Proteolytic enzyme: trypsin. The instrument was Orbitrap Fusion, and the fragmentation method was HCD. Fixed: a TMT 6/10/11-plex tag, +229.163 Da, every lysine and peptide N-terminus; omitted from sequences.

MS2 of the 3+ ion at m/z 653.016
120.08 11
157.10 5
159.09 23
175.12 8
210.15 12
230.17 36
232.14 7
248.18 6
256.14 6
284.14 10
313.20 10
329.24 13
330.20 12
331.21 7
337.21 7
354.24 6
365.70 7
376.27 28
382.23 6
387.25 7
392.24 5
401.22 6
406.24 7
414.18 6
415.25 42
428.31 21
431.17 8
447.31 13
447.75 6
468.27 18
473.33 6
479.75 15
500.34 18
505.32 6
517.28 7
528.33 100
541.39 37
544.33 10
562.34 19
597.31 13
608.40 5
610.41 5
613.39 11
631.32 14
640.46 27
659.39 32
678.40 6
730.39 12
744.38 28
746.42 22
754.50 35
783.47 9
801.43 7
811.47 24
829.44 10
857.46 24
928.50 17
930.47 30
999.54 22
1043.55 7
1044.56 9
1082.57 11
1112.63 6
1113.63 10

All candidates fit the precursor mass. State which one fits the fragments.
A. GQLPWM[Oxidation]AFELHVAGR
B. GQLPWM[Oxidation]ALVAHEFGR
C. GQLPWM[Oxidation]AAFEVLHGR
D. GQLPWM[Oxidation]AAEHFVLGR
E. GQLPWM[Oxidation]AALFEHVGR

E, namely GQLPWM[Oxidation]AALFEHVGR. Matched b and y ion counts: 7 for A, 7 for B, 8 for C, 8 for D and 12 for E.

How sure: 99%
Fragment annotation: 528.33 (b3); 415.25 (b2); 230.17 (tag ion); 744.38 (y6); 857.46 (y7); 811.47 (b5); 159.09 (W immonium); 999.54 (y9); 500.34 (a3); 468.27 (y4); 928.50 (y8); 597.31 (y5); 1082.57 (b8-18); 120.08 (F immonium); 313.20 (y3-18); 783.47 (a5); 175.12 (y1); 431.17 (int. PWM[Oxidation]); 387.25 (a2); 232.14 (y2); 331.21 (y3); 414.18 (int. FEH)